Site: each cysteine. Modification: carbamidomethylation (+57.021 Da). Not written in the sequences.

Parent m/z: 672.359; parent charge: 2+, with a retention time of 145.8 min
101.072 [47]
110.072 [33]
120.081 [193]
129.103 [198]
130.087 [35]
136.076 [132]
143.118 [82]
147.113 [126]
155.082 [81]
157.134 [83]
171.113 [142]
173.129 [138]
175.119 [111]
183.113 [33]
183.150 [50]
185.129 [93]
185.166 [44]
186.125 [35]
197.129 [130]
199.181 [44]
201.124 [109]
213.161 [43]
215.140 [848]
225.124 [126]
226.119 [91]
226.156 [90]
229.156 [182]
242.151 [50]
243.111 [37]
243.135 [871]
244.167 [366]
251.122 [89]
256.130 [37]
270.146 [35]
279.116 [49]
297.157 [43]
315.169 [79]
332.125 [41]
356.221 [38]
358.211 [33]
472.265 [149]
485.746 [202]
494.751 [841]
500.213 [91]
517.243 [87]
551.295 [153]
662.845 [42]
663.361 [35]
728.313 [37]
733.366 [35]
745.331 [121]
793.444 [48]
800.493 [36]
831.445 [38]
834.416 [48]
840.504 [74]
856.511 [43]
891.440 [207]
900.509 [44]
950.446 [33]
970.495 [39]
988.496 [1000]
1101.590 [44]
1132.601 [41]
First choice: EILPGTFNPMPK
Conf.: very high, 99%
Formula: C62H98N14O17S
Intensity explained: 68%
Bond coverage: 8 of 11
From protein: SLIT and NTRK-like protein 6 (SLITRK6, Q9H5Y7)
Organism: Homo sapiens
Neutral mass: 1342.703 Da
Order taken from the database: E1-I2, F7-N8, P9-M10
Fragment matches:
101.072 [47] (n/a)
110.072 [33] (n/a)
120.081 [193] (immonium F)
129.103 [198] (y1-H2O)
130.087 [35] (y1-NH3)
136.076 [132] (n/a)
143.118 [82] (n/a)
147.113 [126] (y1)
155.082 [81] (PG internal)
157.134 [83] (n/a)
171.113 [142] (n/a)
173.129 [138] (n/a)
175.119 [111] (n/a)
183.113 [33] (n/a)
183.150 [50] (n/a)
185.129 [93] (n/a)
185.166 [44] (n/a)
186.125 [35] (n/a)
197.129 [130] (n/a)
199.181 [44] (n/a)
201.124 [109] (n/a)
213.161 [43] (n/a)
215.140 [848] (a2)
225.124 [126] (b2-H2O)
226.119 [91] (n/a)
226.156 [90] (y2-H2O)
229.156 [182] (n/a)
242.151 [50] (n/a)
243.111 [37] (n/a)
243.135 [871] (b2)
244.167 [366] (y2)
251.122 [89] (n/a)
256.130 [37] (PGT internal)
270.146 [35] (n/a)
279.116 [49] (n/a)
297.157 [43] (n/a)
315.169 [79] (n/a)
332.125 [41] (n/a)
356.221 [38] (b3)
358.211 [33] (n/a)
472.265 [149] (y4)
485.746 [202] (y9-H2O^2)
494.751 [841] (y9^2)
500.213 [91] (n/a)
517.243 [87] (PGTFN internal)
551.295 [153] (y10^2)
662.845 [42] (n/a)
663.361 [35] (parent-H2O^2)
728.313 [37] (n/a)
733.366 [35] (y6)
745.331 [121] (n/a)
793.444 [48] (n/a)
800.493 [36] (n/a)
831.445 [38] (n/a)
834.416 [48] (y7)
840.504 [74] (n/a)
856.511 [43] (n/a)
891.440 [207] (y8)
900.509 [44] (n/a)
950.446 [33] (n/a)
970.495 [39] (y9-H2O)
988.496 [1000] (y9)
1101.590 [44] (y10)
1132.601 [41] (n/a)

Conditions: The biological material was derived from Homo sapiens. Recorded for this sample: material: colorectal tissue, microdissected cells (FFPE); clinical group: adenoma. Protease for the digest: trypsin. Tandem mass spectra were obtained by HCD.